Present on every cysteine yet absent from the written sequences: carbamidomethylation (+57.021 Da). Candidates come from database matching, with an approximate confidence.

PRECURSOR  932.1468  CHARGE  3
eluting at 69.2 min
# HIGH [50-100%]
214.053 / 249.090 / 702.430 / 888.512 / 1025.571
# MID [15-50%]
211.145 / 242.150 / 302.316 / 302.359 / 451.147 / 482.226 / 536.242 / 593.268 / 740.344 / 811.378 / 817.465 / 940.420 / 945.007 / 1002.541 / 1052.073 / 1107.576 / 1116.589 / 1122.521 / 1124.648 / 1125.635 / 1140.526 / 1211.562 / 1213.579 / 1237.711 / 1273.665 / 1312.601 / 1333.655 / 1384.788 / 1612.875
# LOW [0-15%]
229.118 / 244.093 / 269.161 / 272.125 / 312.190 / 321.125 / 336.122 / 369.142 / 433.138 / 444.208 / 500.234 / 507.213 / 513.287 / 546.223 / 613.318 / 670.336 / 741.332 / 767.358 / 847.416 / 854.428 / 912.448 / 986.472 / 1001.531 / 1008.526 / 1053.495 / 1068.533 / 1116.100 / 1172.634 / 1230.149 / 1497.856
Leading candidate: TM(ox)SDLQVDYLDLFLVHWPLAFVR (0.99)
Mass error: -0.5 ppm | Intensity explained: 53% | Bond coverage: 14 of 22 | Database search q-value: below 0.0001 | Order taken from the database: T1-M2, D8-L10, P18-R23
Peak assignments:
m/z 211.145: int(PL)
m/z 229.118: int(DL)
m/z 242.150: int(LQ)
m/z 249.090: b2
m/z 272.125: b3-CH4SO
m/z 336.122: b3
m/z 433.138: b4-H2O
m/z 444.208: int(SDLQ)
m/z 451.147: b4
m/z 500.234: b5-CH4SO
m/z 513.287: y8++
m/z 546.223: b5-H2O
m/z 702.430: y6
m/z 888.512: y7
m/z 1002.541: y16++
m/z 1008.526: y8-NH3
m/z 1025.571: y8
m/z 1052.073: y17++
m/z 1107.576: y18-NH3++
m/z 1116.100: y18++
m/z 1124.648: y9
m/z 1172.634: y19++
m/z 1230.149: y20++
m/z 1237.711: y10
m/z 1273.665: y21++
m/z 1384.788: y11
m/z 1497.856: y12
m/z 1612.875: y13

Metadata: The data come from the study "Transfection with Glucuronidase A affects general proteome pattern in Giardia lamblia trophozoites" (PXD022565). Taxonomy: Giardia duodenalis assemblage B. Sample conditions: strain: WBC6; material: trophozoites; genotype: wild type (untransfected); medium: modified TYI-S-33. Peptides were produced with trypsin as the protease. Mass spectrometer: Q Exactive HF. Fragmentation method: HCD.